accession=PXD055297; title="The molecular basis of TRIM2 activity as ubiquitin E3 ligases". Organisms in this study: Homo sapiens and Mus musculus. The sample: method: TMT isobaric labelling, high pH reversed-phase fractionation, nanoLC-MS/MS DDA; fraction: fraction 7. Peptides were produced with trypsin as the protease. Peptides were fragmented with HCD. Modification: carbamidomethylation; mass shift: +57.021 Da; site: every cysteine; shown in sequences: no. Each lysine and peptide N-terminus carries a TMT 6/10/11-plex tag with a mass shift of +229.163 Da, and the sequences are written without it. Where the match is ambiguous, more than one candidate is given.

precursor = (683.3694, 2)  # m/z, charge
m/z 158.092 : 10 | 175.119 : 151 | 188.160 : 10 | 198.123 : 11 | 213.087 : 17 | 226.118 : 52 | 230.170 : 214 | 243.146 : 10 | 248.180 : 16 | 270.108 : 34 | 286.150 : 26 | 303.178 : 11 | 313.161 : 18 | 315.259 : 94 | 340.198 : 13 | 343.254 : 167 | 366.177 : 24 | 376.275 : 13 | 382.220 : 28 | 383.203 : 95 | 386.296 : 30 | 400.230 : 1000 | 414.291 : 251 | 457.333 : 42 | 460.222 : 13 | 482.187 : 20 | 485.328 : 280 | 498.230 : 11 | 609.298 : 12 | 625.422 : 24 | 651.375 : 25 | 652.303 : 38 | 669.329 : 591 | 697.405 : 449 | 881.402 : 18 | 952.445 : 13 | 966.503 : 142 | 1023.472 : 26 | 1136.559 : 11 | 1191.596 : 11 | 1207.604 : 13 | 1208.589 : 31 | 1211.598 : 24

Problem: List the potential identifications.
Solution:
  LAAPDPGDPQR (0.99)

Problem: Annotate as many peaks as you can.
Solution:
y1-NH3: 158.092
y1: 175.119
int PQ-CO: 198.123
int PD: 213.087
int PQ: 226.118
whole tag: 230.170
int DPG: 270.108
y2-NH3: 286.150
y2: 303.178
a1: 315.259
b1: 343.254
y3-H2O: 382.220
y3-NH3: 383.203
a2: 386.296
y3: 400.230
b2: 414.291
a3: 457.333
int PDPGD: 482.187
b3: 485.328
y4-NH3: 498.230
y6-NH3: 652.303
y6: 669.329
b5: 697.405
y8: 881.402
y9: 952.445
b8: 966.503

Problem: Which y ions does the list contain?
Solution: y1, y2, y3, y6, y8 and y9.